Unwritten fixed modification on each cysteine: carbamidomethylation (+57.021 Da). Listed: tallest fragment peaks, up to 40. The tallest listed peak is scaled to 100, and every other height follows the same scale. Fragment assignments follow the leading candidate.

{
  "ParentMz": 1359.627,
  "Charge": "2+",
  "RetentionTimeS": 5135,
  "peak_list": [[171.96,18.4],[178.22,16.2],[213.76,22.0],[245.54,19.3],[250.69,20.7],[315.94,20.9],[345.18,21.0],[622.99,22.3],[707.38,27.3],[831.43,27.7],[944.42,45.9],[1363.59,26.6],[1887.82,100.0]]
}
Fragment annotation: y12 (1363.59), y17 (1887.82), y17++ (944.42), b8 (831.43)
Sequence: SEFPSGLIPPSNEPATEHPEPQQET (low)

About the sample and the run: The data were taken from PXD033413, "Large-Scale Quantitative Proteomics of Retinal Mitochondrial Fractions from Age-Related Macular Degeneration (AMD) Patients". The sample was sourced from Homo sapiens. Experimental condition: material: retinal pigment epithelium, organelle-enriched fraction; clinical group: early AMD (Minnesota Grading System stage 2). The peptides come from proteins digested with trypsin. Source instrument: Orbitrap Fusion Lumos.